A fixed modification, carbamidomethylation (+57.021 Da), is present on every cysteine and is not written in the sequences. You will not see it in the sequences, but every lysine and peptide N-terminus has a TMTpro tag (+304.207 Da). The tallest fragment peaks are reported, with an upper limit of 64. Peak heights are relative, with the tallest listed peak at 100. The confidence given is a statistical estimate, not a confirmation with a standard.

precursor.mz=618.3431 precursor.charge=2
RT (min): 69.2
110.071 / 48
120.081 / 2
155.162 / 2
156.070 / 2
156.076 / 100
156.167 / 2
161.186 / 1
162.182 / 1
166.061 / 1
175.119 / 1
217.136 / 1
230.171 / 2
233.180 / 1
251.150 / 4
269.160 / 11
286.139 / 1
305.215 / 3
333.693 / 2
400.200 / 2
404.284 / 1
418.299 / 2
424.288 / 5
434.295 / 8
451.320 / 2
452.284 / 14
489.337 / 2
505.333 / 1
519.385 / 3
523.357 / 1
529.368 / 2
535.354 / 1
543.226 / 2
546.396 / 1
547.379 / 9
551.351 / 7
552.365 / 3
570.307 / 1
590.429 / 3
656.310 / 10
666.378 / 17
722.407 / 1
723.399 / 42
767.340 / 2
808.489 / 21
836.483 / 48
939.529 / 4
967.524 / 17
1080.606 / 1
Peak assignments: 156.08 is y1, 269.16 is y2, 400.20 is y3, 570.31 is y5, 452.28 is b1, 551.35 is b2, 666.38 is b3, 723.40 is b4, 836.48 is b5, 967.52 is b6, 1080.61 is b7, 251.15 is y2-H2O, 424.29 is a1, 523.36 is a2, 808.49 is a5, 939.53 is a6, 286.14 is int DGL, 110.07 is imm. H, 120.08 is imm. F, 305.22 is tag ion
Best match: FVDGLMIH
How sure: 99%
Elemental formula: C51[13C]7H91N11[15N]2O14S
Monoisotopic mass: 1234.6705 Da
Mass error: +1.0 ppm
Intensity explained: 83%
Bonds covered: 7 of 7
Source protein: Small ribosomal subunit protein uS3 (RPS3, P23396)
Protein positions: 152-159
Protein's organism: Homo sapiens
Order taken from the database: none

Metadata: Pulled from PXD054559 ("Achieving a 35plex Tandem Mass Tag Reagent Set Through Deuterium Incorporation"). Sample organism: Homo sapiens. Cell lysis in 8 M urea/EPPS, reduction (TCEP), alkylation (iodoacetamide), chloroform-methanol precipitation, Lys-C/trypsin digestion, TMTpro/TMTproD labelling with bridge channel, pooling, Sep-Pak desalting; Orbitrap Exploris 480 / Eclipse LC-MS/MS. Sample details: material: cells. Enzyme: trypsin. Fragmentation technique: HCD.